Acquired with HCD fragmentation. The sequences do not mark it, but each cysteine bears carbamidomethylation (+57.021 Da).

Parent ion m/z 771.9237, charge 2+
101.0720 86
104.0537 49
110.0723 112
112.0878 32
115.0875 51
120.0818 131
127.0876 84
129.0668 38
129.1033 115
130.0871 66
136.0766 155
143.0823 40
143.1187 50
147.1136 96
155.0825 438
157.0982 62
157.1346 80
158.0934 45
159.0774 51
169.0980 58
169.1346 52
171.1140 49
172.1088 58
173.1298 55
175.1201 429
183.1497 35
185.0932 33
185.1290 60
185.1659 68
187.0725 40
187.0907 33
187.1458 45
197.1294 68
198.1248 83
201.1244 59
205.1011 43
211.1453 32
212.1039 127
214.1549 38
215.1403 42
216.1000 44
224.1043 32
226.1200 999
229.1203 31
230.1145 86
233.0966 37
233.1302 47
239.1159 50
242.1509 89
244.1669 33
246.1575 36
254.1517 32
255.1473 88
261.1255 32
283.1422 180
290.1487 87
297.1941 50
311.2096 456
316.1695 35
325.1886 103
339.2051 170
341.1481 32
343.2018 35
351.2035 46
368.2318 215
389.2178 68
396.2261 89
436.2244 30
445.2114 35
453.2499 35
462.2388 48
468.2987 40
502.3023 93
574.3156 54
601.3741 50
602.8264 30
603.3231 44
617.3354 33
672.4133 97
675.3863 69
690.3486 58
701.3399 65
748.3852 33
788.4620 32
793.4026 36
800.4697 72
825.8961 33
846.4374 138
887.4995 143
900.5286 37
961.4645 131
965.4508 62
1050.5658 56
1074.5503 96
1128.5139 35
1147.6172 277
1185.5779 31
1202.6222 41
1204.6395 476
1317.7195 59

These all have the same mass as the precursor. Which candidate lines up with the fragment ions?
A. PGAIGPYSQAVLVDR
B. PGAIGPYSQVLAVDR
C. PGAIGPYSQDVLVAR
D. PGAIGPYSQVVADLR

The answer is A. Matches among the b and y ions: 18 for A, 16 for B, 15 for C and 14 for D.

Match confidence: high
Peak labels: 101.07: imm(Q), 112.09: imm(R-NH3), 127.09: a2, 129.07: int GA, 136.08: imm(Y), 143.12: int IG-CO, 155.08: b2, 157.13: int AI-CO, 158.09: y1-NH3, 171.11: int IG, 175.12: y1, 185.13: int AI, 198.12: a3, 216.10: int SQ, 226.12: b3, 233.13: int PY-CO, 242.15: int GAI, 261.13: int PY, 290.15: y2, 311.21: a4, 339.21: b4, 368.23: a5, 389.22: y3, 396.23: b5, 502.30: y4, 574.32: y10^2, 601.37: y5, 602.83: y11^2, 603.32: y11^2 M+1, 672.41: y6, 800.47: y7, 887.50: y8, 1050.57: y9, 1147.62: y10, 1204.64: y11, 1317.72: y12